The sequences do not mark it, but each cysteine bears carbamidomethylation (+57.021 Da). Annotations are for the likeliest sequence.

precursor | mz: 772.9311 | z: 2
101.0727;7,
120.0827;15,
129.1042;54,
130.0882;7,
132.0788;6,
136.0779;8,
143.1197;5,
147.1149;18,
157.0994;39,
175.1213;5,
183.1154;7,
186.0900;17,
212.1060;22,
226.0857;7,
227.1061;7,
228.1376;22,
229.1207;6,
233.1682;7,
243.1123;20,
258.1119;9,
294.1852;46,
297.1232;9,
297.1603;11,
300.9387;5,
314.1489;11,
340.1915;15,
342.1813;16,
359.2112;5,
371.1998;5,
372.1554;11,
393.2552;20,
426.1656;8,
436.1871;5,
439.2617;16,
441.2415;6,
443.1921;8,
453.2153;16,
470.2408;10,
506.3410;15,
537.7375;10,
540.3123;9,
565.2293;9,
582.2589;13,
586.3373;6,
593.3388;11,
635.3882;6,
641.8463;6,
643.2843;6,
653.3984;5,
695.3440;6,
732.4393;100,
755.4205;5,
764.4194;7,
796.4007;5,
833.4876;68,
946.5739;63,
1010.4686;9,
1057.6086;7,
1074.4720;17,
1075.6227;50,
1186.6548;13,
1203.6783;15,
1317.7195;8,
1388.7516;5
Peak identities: 147.1149 = y1 | 294.1852 = y2 | 393.2552 = y3 | 506.3410 = y4 | 635.3882 = y5 | 732.4393 = y6 | 833.4876 = y7 | 946.5739 = y8 | 1075.6227 = y9 | 1203.6783 = y10 | 1317.7195 = y11 | 1388.7516 = y12 | 157.0994 = b2 | 228.1376 = b3 | 342.1813 = b4 | 470.2408 = b5 | 130.0882 = y1-17 | 1057.6086 = y9-18 | 1186.6548 = y10-17 | 593.3388 = y10-18(2+) | 453.2153 = b5-17 | 582.2589 = b6-17 | 695.3440 = b7-17 | 796.4007 = b8-17 | 129.1042 = a2 | 764.4194 = precursor-17(2+) | 186.0900 = AN internal | 227.1061 = PE internal | 243.1123 = NQ internal | 258.1119 = QE internal | 314.1489 = ANQ internal | 340.1915 = PEL internal | 371.1998 = QEL internal | 372.1554 = NQE internal | 439.2617 = PELV internal | 441.2415 = ELTP internal | 443.1921 = ANQE internal | 101.0727 = immonium Q | 120.0827 = immonium F
Peptide candidates:
1. GVANQELTPELVFK: 99%
Molecular formula: C70H113N17O22; Monoisotopic mass: 1543.8246 Da; Mass error: +14.9 ppm; Explained intensity: 80%; Cleavages seen: 12 of 13; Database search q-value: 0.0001; Protein match: Phosphoglucosamine mutase (glmM, A0A1D2JTH2); Residues: 12-25; Species: Brochothrix thermosphacta; Observed mass: 1543.848 Da; Order taken from the database: G1-V2

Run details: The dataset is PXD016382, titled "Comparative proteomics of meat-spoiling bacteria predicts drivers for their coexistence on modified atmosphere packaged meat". Conditions of this sample: material: bacterial cells; medium: meat simulation medium; time: exponential growth phase. Digestion of the proteins employed trypsin. The fragmentation method was HCD, and the measurements were made on Q Exactive HF-X.